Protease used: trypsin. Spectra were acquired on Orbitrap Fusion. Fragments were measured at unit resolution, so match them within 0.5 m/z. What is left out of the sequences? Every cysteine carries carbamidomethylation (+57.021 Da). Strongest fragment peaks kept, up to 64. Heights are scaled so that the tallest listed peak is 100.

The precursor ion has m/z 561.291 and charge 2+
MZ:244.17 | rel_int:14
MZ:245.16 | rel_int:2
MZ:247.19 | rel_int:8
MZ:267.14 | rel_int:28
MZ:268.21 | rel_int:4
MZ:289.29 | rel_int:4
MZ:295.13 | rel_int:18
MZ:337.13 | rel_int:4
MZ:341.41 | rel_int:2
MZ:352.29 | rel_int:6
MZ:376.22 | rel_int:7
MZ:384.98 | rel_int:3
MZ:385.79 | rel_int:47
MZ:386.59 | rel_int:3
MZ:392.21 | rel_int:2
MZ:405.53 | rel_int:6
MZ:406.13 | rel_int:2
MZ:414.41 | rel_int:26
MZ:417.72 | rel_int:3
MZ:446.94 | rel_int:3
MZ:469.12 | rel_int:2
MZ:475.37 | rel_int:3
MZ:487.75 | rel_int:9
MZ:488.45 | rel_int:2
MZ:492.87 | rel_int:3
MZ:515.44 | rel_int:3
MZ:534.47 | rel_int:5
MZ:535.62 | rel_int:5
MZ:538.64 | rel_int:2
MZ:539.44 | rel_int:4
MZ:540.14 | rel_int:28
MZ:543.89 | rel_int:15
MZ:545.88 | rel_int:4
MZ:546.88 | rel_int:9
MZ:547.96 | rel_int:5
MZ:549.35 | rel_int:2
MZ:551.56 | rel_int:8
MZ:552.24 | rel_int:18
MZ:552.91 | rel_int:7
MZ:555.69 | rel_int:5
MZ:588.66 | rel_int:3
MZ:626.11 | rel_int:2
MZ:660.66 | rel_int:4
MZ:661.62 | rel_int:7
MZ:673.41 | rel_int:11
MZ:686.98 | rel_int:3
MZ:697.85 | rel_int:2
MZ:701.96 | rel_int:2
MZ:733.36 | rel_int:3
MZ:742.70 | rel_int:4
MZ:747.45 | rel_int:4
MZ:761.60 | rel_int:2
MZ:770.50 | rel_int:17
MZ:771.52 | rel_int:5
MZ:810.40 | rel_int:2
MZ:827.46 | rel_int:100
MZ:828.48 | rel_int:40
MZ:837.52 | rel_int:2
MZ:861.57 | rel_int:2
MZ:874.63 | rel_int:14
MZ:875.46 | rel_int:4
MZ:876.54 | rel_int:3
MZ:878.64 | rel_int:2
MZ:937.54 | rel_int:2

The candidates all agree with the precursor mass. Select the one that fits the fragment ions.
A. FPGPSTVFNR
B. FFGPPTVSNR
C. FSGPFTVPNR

Option: B; peptide: FFGPPTVSNR.

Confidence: 0.99
Fragment assignments: {"a(2)": 267.14, "y(2)": 289.29, "b(2)": 295.13, "b(3)": 352.29, "y(3)": 376.22, "y(7)^2": 385.79, "y(8)^2": 414.41, "y(4)": 475.37, "y(9)^2": 487.75, "p-18^2": 552.24, "y(6)": 673.41, "y(7)": 770.50, "y(7) iso1": 771.52, "y(8)": 827.46, "y(8) iso1": 828.48}